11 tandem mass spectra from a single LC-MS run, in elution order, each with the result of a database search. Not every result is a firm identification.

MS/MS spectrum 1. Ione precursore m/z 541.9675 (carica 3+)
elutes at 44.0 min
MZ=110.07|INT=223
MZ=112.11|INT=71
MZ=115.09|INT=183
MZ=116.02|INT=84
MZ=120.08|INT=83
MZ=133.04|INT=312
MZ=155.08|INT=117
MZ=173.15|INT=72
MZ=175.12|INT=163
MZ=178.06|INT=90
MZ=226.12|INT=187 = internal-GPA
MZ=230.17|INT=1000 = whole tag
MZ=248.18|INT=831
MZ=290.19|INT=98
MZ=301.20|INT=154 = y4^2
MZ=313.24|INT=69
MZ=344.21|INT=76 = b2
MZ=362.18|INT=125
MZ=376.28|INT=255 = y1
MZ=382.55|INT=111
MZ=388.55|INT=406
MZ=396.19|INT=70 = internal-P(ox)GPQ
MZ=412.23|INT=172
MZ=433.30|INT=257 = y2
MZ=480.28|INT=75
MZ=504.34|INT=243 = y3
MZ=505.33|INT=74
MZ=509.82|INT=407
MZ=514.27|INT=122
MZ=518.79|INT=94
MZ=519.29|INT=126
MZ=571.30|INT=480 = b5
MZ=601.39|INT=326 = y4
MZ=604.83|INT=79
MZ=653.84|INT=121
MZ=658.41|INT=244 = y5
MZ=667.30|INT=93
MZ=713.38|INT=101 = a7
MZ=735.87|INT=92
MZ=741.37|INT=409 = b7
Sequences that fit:
1) (tmt)-GGP(ox)GGP(ox)GPQGPAGK(tmt) - 75%

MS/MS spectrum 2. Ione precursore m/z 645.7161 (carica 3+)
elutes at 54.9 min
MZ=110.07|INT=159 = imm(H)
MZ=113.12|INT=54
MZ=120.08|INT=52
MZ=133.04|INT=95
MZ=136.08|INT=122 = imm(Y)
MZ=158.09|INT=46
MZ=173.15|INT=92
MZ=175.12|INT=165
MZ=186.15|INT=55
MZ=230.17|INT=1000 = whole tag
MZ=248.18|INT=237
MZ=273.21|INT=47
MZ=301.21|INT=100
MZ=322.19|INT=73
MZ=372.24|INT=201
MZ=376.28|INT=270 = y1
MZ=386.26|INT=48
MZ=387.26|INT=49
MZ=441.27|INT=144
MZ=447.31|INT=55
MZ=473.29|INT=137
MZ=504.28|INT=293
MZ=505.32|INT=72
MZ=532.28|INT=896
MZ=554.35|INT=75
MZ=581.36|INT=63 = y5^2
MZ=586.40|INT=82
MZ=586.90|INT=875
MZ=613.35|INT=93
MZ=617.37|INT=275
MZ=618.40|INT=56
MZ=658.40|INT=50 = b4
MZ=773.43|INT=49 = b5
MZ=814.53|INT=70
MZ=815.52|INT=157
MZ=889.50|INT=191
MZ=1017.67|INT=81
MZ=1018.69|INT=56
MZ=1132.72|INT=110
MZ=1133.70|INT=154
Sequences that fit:
1) (tmt)-ITVDDK(tmt)HYQK(tmt) with an M+1 precursor - 55%

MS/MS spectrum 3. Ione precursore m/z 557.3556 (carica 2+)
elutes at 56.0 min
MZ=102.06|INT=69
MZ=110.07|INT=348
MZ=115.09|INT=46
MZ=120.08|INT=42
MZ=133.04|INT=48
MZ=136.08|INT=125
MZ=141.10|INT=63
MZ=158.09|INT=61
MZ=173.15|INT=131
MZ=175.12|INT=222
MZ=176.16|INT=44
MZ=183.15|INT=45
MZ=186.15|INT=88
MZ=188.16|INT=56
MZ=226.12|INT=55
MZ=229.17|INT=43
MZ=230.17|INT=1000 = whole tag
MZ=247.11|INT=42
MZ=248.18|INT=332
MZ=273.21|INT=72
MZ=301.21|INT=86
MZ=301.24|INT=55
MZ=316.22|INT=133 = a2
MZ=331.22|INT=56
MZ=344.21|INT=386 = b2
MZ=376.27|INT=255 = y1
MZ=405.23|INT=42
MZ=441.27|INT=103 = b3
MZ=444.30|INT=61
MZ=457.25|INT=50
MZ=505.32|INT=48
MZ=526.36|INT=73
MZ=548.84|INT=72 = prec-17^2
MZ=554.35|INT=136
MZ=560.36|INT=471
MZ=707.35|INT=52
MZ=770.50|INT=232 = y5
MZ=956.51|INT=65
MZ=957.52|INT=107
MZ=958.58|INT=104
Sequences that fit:
1) (tmt)-GGPSPLK(tmt) - 50%
2) (tmt)-GGPLLTLGR with an M+1 precursor - 10%

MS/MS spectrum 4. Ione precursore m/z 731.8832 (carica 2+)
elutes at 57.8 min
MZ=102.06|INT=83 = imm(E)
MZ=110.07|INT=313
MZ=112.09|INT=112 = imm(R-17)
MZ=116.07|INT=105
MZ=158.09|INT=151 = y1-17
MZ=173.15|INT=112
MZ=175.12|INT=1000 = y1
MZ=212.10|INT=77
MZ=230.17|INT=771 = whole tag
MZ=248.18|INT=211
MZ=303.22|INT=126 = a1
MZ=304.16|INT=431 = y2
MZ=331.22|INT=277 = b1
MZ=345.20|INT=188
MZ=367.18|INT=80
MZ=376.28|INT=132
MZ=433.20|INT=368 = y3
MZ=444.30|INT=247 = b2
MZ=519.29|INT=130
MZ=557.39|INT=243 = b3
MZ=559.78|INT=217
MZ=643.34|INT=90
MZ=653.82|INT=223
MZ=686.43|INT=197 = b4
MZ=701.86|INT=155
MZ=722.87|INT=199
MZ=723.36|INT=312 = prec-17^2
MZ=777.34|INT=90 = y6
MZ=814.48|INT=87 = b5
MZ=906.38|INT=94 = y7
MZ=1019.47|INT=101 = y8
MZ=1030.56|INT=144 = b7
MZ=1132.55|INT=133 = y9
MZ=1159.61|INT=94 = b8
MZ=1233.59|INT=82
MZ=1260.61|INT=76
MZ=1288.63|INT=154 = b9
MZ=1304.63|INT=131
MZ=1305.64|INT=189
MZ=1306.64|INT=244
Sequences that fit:
1) (tmt)-TLIEQTN(deam)EER - 99%
Formula: C58[13C]4H104N15[15N]O24
Backbone bonds with an ion: 8 of 9

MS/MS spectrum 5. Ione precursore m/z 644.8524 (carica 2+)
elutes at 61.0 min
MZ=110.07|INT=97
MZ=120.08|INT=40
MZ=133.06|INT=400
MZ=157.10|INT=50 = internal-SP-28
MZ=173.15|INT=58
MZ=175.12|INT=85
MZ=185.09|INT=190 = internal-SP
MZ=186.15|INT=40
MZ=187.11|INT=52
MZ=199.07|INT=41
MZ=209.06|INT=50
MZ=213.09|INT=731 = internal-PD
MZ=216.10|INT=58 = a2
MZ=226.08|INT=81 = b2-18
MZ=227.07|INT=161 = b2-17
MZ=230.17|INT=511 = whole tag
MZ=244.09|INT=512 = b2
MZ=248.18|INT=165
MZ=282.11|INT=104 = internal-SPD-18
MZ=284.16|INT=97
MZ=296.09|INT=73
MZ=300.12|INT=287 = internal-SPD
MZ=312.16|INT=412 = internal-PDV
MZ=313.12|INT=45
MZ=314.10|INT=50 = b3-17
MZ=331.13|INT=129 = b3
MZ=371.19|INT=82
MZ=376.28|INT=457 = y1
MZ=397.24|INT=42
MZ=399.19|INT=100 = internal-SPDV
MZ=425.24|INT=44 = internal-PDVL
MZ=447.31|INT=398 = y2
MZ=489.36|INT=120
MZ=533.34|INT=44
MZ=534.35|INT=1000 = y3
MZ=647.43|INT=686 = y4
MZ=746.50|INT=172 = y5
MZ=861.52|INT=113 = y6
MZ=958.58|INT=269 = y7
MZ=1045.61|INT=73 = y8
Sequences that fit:
1) DQSPDVLSAK(tmt) - 99%
Formula: C52[13C]4H94N13[15N]O20
Backbone bonds with an ion: 8 of 9

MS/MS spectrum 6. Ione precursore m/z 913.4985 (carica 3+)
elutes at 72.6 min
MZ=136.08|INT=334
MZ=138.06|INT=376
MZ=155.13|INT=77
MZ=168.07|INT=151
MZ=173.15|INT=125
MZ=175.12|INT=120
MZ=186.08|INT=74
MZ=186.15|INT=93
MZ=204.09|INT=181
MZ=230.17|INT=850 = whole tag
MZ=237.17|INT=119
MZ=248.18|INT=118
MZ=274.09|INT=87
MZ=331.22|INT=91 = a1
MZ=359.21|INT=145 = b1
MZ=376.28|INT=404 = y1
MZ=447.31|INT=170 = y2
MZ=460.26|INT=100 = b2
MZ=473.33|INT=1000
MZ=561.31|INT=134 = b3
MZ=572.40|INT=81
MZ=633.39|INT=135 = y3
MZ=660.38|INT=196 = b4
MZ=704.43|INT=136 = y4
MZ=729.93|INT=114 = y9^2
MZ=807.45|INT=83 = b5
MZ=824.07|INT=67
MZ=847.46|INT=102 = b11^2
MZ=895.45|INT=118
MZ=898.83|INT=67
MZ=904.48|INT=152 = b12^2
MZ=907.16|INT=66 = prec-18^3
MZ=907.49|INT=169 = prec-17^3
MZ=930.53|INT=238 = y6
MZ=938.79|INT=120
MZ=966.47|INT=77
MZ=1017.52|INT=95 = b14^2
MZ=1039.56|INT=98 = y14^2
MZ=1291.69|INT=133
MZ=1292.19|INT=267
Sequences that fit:
1) (tmt)-ETTVFQNTEGK(tmt)NPEAWAK(tmt) with an M+1 precursor - 99%
Formula: C114[13C]12H196N27[15N]3O37
Backbone bonds with an ion: 12 of 17

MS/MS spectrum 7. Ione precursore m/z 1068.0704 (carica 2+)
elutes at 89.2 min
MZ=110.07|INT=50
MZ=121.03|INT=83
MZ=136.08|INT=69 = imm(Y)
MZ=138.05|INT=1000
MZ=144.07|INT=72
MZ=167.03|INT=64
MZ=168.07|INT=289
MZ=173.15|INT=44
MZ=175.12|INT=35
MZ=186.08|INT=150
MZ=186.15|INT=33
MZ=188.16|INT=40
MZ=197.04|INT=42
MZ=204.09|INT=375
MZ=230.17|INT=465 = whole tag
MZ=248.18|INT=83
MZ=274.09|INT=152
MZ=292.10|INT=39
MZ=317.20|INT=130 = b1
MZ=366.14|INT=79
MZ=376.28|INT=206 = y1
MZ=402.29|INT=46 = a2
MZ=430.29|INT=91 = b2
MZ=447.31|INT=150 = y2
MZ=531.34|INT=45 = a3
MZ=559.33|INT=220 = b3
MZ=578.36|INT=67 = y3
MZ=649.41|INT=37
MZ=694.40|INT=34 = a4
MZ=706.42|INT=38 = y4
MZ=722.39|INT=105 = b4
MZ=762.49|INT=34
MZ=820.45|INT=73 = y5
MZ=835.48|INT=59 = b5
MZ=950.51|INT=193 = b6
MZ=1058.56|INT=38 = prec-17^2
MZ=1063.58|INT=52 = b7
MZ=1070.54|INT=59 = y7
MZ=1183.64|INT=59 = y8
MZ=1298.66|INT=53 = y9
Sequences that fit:
1) (tmt)-SLEYLDLSYNQMAK(tmt) with an M+2 precursor - 99%
Formula: C90[13C]8H155N19[15N]2O29S
Backbone bonds with an ion: 12 of 13

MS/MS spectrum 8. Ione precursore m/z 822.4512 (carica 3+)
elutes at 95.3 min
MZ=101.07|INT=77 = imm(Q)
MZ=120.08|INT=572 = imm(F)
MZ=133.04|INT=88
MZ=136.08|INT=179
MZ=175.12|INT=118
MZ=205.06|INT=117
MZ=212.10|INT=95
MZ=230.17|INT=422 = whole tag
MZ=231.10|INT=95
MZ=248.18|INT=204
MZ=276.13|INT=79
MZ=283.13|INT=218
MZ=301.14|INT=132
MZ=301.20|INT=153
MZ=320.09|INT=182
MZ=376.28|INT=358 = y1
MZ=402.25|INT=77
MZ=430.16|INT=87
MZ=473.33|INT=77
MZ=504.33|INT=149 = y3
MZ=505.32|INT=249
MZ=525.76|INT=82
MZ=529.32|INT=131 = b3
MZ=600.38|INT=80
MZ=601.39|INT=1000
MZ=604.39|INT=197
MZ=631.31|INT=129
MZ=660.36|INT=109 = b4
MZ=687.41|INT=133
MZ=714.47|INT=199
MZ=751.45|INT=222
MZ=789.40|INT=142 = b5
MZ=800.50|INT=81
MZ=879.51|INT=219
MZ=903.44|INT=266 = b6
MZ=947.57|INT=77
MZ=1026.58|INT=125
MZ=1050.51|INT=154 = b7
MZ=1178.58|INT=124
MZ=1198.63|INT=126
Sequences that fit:
1) (tmt)-ALDMENFQTEVNILP(ox)GAK(tmt) with an M+1 precursor - 60%

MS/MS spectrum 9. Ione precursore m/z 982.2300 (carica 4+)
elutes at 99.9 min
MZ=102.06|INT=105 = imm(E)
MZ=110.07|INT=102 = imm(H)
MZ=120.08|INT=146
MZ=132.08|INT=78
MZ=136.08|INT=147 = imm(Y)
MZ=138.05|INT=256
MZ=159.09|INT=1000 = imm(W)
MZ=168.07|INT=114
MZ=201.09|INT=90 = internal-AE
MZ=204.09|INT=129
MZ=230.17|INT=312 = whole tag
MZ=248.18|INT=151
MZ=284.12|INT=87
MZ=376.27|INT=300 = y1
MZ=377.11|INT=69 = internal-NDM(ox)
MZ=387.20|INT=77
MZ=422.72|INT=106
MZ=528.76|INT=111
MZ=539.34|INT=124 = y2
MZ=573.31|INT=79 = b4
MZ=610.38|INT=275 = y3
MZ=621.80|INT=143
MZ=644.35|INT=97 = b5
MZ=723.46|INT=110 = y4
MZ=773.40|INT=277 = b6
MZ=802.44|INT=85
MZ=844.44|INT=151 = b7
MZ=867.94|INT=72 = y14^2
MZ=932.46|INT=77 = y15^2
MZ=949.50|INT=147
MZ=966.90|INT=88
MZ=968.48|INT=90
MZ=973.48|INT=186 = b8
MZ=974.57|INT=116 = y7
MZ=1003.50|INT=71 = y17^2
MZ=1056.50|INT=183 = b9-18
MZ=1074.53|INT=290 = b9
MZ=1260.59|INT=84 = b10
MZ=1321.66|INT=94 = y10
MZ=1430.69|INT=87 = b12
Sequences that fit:
1) (tmt)-QSAGAEAETWLGLNDM(ox)AAEGAWVDMTGGHIAYK(tmt) with an M+1 precursor - 95%
Formula: C166[13C]8H264N42[15N]2O55S2
Backbone bonds with an ion: 17 of 32

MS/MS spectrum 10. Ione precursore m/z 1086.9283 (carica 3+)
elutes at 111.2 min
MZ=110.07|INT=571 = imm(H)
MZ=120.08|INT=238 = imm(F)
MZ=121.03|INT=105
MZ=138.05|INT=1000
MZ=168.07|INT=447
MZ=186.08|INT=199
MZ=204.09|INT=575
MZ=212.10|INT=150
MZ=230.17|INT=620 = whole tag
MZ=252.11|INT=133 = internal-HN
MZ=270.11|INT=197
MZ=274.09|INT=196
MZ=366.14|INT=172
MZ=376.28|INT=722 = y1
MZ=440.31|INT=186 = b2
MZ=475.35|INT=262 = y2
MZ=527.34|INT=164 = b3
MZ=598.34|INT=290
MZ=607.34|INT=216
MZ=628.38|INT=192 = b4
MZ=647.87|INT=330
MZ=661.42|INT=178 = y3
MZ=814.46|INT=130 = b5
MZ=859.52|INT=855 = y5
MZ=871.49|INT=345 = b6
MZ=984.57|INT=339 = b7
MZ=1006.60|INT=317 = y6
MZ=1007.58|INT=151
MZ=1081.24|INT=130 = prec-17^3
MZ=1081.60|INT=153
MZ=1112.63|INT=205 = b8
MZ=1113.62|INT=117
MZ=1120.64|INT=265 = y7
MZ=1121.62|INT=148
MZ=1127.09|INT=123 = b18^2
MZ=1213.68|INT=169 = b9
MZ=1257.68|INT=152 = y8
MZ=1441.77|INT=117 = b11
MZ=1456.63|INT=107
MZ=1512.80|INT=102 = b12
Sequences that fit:
1) (tmt)-PLSTWGLQTVEALTFQHNFPTWVK(tmt) - 99%
Formula: C149[13C]8H234N34[15N]2O39
Backbone bonds with an ion: 17 of 23

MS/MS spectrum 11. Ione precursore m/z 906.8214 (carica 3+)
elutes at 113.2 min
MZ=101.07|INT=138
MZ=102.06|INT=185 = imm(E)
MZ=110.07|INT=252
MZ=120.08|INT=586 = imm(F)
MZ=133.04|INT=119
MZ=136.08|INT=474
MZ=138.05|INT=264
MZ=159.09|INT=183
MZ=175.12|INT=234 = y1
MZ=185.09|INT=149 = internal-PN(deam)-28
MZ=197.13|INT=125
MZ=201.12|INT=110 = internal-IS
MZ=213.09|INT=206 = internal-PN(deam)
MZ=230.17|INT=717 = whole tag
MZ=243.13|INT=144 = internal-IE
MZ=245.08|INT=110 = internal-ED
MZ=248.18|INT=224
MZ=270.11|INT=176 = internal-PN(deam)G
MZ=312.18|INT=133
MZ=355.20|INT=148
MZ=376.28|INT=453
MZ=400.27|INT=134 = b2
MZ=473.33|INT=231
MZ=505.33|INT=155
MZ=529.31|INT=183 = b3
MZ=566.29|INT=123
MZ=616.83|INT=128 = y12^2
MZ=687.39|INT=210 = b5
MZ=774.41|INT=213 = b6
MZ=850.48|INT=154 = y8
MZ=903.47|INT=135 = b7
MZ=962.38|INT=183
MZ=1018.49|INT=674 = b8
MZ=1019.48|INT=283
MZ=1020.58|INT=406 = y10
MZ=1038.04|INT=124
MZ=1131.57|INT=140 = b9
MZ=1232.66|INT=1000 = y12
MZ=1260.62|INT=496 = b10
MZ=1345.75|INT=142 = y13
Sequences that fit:
1) (tmt)-GIETGSEDLEILPN(deam)GLAFISSGLR - 90%
Formula: C117[13C]4H197N28[15N]O41
Backbone bonds with an ion: 13 of 23

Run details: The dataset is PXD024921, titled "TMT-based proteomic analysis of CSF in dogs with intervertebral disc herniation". organism=Canis lupus familiaris. CSF proteins (35 µg) reduced, alkylated, acetone-precipitated, trypsin-digested, TMT 10-plex labelled with pooled internal standard (131); nano-LC on 50 cm PepMap C18, 120 min gradient, Q Exactive Plus positive DDA Top8. Experimental condition: material: cerebrospinal fluid; multiplexed groups: intervertebral disc herniation and healthy control, with pooled internal standard. Digestion was done with trypsin. The peptides were measured on Q Exactive Plus.